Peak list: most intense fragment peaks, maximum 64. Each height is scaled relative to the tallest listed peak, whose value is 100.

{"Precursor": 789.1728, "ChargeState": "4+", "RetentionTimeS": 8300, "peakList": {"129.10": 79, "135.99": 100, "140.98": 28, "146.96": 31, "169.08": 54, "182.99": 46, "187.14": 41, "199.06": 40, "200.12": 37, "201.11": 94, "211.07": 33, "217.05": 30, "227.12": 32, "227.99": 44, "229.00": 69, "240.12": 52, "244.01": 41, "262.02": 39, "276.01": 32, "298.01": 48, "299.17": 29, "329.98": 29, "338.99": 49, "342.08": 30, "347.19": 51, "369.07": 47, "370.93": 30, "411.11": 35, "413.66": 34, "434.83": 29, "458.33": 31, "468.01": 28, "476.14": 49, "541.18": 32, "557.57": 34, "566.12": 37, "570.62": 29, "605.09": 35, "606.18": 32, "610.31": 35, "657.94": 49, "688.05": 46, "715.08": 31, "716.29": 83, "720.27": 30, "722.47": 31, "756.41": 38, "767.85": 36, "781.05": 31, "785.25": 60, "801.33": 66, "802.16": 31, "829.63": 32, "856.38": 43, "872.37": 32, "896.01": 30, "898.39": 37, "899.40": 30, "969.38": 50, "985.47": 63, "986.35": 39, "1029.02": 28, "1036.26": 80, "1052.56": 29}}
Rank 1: VSEIKDILAQSPAAEPLKNIGNLFEEAEK, probability 0.99
Mods: none
Molecular formula: C140H229N35O47
Monoisotopic mass: 3152.6605 Da
Error: +0.5 ppm
Intensity explained: 24%
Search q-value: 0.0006
Protein: Laminin subunit beta-1 (LAMB1, P07942)
Location: 1227-1255
Species: Homo sapiens
Precursor neutral mass: 3152.662 Da
Fragment annotation: 1036.26 y9, 801.33 y14++, 985.47 y18++, 785.25 b7, 347.19 y3, 969.38 b9, 476.14 y4, 187.14 b2, 898.39 b8, 605.09 y5, 276.01 y2, 146.96 y1, 329.98 y3-NH3, 1029.02 y19++

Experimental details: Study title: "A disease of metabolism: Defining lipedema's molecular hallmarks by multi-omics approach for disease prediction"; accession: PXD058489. Species sampled: Homo sapiens. Sample details: run type: fraction series; material: subcutaneous adipose tissue; fraction: gel slice 1. enzyme=trypsin. What were the spectra measured on? Orbitrap Fusion Lumos. MS2 resolution: low (0.5 m/z tolerance).